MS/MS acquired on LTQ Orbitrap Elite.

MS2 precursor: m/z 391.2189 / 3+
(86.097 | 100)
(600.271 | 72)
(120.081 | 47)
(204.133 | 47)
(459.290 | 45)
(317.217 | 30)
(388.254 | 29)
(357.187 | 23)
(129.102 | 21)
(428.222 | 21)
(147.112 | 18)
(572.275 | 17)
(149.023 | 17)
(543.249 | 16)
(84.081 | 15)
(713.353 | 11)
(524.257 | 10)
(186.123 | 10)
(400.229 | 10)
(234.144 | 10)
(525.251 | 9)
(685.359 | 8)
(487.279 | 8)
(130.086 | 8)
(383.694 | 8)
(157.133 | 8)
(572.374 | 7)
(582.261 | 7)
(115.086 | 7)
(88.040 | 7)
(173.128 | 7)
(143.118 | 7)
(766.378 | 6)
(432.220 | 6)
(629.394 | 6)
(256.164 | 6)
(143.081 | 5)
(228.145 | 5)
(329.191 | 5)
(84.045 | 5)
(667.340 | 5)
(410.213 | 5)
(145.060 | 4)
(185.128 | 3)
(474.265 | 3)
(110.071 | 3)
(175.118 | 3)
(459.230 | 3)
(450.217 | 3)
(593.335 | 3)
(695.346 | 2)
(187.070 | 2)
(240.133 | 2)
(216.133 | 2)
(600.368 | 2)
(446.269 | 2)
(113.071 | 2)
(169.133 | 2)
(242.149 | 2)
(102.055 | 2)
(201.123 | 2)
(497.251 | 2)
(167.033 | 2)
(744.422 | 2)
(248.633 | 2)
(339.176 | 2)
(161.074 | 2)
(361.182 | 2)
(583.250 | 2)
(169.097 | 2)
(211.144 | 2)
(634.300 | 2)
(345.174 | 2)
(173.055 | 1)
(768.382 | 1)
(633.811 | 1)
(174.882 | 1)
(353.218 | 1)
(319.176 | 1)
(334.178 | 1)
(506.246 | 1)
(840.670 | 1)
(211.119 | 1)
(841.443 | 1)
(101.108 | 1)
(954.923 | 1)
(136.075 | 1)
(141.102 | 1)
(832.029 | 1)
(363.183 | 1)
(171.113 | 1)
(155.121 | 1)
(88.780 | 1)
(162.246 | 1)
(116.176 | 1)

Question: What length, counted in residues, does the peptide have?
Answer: The peptide has 12 residues.

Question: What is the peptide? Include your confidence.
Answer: RAEAN(deam)GLAALGK (very high, 99%)

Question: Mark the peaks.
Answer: 84.045 imm(E-H2O), 84.081 imm(K-NH3), 86.097 imm(L/I), 101.108 imm(K), 102.055 imm(E), 115.086 int AA-CO, 129.102 y1-H2O, 130.086 y1-NH3, 143.081 int AA, 143.118 int GL-CO, 145.060 int N(deam)G-CO, 147.112 y1, 157.133 int LA-CO, 171.113 int GL, 173.055 int N(deam)G, 185.128 int LA, 186.123 y2-H2O, 187.070 int AN(deam), 204.133 y2, 211.119 b2-NH3, 228.145 b2, 242.149 int GLA, 256.164 int LAA, 317.217 y3, 329.191 a3, 339.176 b3-H2O, 357.187 b3, 383.694 b8-H2O²⁺, 388.254 y4, 400.229 a4, 410.213 b4-H2O, 428.222 b4, 459.290 y5, 543.249 b5, 572.275 a6, 572.374 y6, 582.261 b6-H2O, 583.250 b6-NH3, 600.271 b6, 629.394 y7, 685.359 a7, 695.346 b7-H2O, 713.353 b7, 744.422 y8, 766.378 b8-H2O

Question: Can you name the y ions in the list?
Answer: y1, y2, y3, y4, y5, y6, y7 and y8.

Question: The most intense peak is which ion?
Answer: The identity of the m/z 86.097 peak is imm(L/I): the immonium ion of leucine or isoleucine.

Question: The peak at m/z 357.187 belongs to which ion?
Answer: m/z 357.187: b3, the first 3 residues (RAE), charge 1+.